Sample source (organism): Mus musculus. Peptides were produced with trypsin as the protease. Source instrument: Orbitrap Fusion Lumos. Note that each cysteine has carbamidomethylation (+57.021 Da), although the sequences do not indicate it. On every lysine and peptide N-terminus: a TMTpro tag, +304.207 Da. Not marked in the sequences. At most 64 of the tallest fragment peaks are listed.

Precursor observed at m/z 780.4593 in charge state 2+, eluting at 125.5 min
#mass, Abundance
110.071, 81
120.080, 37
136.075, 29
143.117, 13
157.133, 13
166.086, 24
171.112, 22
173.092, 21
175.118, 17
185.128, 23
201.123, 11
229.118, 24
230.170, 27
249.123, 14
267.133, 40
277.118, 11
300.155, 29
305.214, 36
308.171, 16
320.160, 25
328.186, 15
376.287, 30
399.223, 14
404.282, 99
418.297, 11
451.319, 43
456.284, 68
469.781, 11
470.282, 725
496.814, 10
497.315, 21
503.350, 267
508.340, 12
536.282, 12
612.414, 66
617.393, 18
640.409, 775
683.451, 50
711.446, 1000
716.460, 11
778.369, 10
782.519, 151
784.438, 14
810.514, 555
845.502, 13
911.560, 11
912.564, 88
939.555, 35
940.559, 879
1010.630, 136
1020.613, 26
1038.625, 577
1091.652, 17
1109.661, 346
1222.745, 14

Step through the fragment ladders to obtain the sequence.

A precursor at m/z 780.4593 with charge 2+ means a neutral mass of 1558.904 Da.

Stepping through the b ions from the N-terminus, beginning from a proton (1.007):
b1 404.282: +403.275 = V with the terminal +304.21
b2 503.350: +99.068 = V
b3 640.409: +137.059 = H
b4 711.446: +71.037 = A
b5 810.514: +99.068 = V
b6 939.555: +129.041 = E
b7 1038.625: +99.070 = V
b8 1109.661: +71.036 = A
b9 1222.745: +113.084 = L/I
From: last b ion; to: whole peptide (MH+ - H2O); difference: 319.16 = a gap, perhaps R + Y

Putting the steps together: VVHAVEVAL[319.16 Da]. This is not a full sequence. I and L are not distinguished.

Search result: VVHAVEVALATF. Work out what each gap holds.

ATF accounts for the 319.16 gap (calc. 319.153).
Total: 1558.904 Da calculated, 1558.904 Da from the precursor.

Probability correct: 0.99
Annotated peaks: 166.086 y1, 267.133 y2, 404.282 b1, 503.350 b2, 640.409 b3, 711.446 b4, 810.514 b5, 939.555 b6, 470.282 b6 2+, 1038.625 b7, 1109.661 b8, 1222.745 b9, 249.123 y2-H2O, 320.160 y3-H2O, 1020.613 b7-H2O, 1091.652 b8-H2O, 376.287 a1, 612.414 a3, 683.451 a4, 782.519 a5, 911.560 a6, 1010.630 a7, 143.117 internal AV-CO, 157.133 internal AL-CO, 171.112 internal AV, 173.092 internal AT, 185.128 internal AL, 201.123 internal VE-CO, 229.118 internal VE, 300.155 internal AVE, 308.171 internal VHA, 328.186 internal VEV, 399.223 internal AVEV, 110.071 H immonium, 120.080 F immonium, 305.214 cleaved tag